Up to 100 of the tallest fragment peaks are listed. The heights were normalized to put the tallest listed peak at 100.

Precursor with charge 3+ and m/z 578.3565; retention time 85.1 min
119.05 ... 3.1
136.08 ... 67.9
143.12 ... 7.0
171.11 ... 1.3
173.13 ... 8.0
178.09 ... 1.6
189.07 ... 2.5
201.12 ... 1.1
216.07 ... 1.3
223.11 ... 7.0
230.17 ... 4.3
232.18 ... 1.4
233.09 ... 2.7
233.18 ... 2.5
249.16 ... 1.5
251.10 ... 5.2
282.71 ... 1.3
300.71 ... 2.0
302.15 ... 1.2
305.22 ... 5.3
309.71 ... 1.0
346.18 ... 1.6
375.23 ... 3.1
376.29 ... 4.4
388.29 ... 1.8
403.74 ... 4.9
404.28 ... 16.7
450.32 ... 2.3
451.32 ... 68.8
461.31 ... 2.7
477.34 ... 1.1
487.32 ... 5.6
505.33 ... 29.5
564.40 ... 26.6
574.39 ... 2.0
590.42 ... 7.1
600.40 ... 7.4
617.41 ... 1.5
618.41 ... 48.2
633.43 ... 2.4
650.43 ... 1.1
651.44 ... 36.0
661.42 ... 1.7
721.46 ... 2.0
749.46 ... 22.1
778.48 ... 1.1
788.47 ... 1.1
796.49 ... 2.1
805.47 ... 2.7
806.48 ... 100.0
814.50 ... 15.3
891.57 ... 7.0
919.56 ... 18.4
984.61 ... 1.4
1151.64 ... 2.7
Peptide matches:
1) [TMTpro]-VTIMGIYSIK[TMTpro], high
Mods: a TMTpro tag on the N-terminus and a TMTpro tag on K10 | Theoretical neutral mass: 1732.0454 Da | Cleavages seen: 9 of 9 | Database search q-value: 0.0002 | Taxon: Homo sapiens | Observed mass: 1732.048 Da
Assigned peaks: {"806.48": "b5", "451.32": "y1", "136.08": "imm. Y", "618.41": "b3", "651.44": "y3", "505.33": "b2", "564.40": "y2", "749.46": "b4", "919.56": "b6", "404.28": "b1", "814.50": "y4", "173.13": "int(SI-CO)", "600.40": "b3-H2O", "590.42": "a3", "891.57": "a6", "143.12": "int(GI-CO)", "223.11": "int(YS-CO)", "487.32": "b2-H2O", "305.22": "intact tag", "251.10": "int(YS)", "376.29": "a1", "1151.64": "b8-H2O", "233.09": "int(YS-H2O)", "189.07": "int(MG)", "633.43": "y3-H2O", "796.49": "y4-H2O", "721.46": "a4", "984.61": "y6", "282.71": "y2^2", "171.11": "int(GI)", "302.15": "int(IMG)", "788.47": "b5-H2O", "201.12": "int(SI)", "778.48": "a5", "477.34": "a2"}

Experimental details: Sample organism: Homo sapiens. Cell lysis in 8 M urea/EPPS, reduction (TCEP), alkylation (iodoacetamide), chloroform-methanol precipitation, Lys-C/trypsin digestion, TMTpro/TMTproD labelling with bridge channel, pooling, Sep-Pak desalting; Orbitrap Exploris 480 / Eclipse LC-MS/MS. Sample conditions: material: cells. Proteolysis was carried out with trypsin. Frag. method: HCD.